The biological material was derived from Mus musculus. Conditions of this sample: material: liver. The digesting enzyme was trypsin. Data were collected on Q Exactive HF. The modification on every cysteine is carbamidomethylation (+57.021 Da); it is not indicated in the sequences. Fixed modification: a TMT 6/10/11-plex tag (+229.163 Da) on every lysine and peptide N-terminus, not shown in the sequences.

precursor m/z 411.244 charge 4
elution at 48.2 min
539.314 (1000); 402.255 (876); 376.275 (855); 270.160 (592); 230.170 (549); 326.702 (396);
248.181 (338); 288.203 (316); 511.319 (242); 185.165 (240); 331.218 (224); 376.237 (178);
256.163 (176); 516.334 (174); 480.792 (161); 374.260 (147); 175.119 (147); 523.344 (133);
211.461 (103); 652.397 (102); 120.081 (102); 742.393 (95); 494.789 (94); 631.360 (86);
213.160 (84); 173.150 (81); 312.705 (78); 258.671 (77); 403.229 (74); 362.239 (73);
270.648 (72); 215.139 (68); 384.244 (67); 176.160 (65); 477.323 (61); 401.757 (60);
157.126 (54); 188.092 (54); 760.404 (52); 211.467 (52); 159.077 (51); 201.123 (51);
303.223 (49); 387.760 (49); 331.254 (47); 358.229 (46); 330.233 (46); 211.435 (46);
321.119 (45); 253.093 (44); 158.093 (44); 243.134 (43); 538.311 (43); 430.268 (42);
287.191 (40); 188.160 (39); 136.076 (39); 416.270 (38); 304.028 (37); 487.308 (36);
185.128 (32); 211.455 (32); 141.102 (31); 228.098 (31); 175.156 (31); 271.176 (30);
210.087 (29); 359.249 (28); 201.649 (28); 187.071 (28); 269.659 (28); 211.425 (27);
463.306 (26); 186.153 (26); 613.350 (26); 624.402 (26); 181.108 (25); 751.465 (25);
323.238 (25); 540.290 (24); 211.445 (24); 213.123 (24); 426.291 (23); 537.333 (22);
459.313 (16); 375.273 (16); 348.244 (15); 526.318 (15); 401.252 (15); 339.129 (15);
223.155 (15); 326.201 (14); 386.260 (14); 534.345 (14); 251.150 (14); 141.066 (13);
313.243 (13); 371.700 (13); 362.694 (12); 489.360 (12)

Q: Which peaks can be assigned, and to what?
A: 376.275 y1 +K; 477.323 y2 +T; 534.345 y3 +G; 331.218 b1 +T; 402.255 b2 +A; 539.314 b3 +H; 270.160 b3^2; 652.397 b4 +I; 326.702 b4^2; 751.465 b5 +V; 376.237 b5^2; 359.249 y1-17; 459.313 y2-18; 516.334 y3-18; 258.671 y3-18^2; 631.360 y4-18; 760.404 y5-18; 384.244 b2-18; 303.223 a1; 374.260 a2; 511.319 a3; 624.402 a4; 141.066 int(GT-18); 159.077 int(GT); 185.165 int(IV-28); 213.160 int(IV); 215.139 int(LE-28); 223.155 int(HI-28); 243.134 int(LE); 251.150 int(HI); 230.170 whole tag

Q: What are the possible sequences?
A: TAHIVLEDGTK
Confidence in the match: 99%

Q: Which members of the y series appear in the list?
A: y1, y2 and y3.

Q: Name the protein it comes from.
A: Carbamoyl-phosphate synthase [ammonia], mitochondrial (Cps1, Q8C196), residues 45 to 55.

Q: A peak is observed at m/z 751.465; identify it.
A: The ion b5 gives the peak at m/z 751.465; it corresponds to the first 5 residues (TAHIV), charge 1+.

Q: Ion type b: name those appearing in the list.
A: b1, b2, b3, b4 and b5.